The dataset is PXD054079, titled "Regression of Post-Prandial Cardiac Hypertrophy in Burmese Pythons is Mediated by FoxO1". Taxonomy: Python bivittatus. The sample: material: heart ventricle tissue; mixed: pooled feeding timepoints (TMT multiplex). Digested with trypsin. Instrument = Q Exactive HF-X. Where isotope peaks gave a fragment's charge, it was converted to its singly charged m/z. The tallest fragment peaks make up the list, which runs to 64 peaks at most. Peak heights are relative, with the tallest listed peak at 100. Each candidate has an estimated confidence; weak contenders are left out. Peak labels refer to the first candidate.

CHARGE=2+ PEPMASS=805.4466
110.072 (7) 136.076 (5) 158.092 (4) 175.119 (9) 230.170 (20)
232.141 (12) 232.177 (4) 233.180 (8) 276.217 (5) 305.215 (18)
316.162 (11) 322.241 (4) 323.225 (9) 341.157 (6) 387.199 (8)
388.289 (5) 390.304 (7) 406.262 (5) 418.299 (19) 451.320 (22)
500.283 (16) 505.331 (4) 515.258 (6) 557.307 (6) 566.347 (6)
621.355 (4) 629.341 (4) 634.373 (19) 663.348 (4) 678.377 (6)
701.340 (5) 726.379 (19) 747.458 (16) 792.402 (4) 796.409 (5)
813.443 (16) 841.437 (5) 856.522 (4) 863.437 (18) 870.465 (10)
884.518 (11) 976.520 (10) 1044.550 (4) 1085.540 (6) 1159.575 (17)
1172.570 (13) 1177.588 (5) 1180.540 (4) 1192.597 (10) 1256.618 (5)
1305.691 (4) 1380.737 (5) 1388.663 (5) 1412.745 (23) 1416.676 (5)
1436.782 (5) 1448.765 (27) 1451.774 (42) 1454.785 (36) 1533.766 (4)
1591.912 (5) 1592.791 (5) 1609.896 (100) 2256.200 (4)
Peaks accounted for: 110.072 imm. H | 305.215 cleaved tag | 390.304 a(1) | 418.299 b(1) | 451.320 y(1) | 505.331 b(2) | 566.347 y(2) | 634.373 b(3) | 726.379 y(3) | 747.458 b(4) | 856.522 a(5) | 863.437 y(4) | 884.518 b(5) | 976.520 y(5) | 1044.550 b(6) | 1159.575 b(7) | 1192.597 y(7) | 1609.896 prec
Proposed peptide: (+304.21)-LSELHC(+57.02)DK(+304.21) (prob. 0.99)
PTMs: a TMTpro tag on the N-terminus, carbamidomethylation on C6 and a TMTpro tag on K8 | Monoisotopic mass: 1608.8791 Da | Error: -0.3 ppm | Bond coverage: 7 of 7 | Neutral mass: 1608.879 Da